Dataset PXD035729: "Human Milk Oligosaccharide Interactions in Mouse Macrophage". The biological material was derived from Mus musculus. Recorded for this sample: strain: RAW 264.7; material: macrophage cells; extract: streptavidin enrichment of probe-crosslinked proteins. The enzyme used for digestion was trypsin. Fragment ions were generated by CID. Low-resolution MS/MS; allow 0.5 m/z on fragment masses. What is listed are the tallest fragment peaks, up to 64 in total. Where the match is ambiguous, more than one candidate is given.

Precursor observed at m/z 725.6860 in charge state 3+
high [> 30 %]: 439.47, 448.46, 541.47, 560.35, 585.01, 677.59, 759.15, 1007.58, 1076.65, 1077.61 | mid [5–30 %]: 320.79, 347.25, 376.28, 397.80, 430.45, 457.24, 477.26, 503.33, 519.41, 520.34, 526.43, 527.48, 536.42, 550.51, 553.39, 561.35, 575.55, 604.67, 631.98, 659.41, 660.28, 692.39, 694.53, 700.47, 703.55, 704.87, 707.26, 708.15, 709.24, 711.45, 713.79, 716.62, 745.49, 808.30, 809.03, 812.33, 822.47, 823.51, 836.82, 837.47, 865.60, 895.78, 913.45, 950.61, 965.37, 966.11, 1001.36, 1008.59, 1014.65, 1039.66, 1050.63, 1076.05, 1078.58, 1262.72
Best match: [TMT6plex]-N[Ammonia-loss]AHSATTWSGQYVGGAEAR
Assignment confidence: 55%
Assigned peaks:
- y5, 503.33
- y6, 560.35
- y7, 659.41
- y8, 822.47
- y9, 950.61
- y10, 1007.58
- b5^2, 347.25
- b6^2, 397.80
- b7^2, 448.46
- b8^2, 541.47
- b9^2, 585.01
- b11^2, 677.59
- b12^2, 759.15
- b13^2, 808.30
- b14^2, 836.82
- b15^2, 865.60
- b17^2, 965.37
- b18^2, 1001.36
- y12-18^2, 631.98
- y6 13C, 561.35
- y8 13C, 823.51
- y10 13C, 1008.59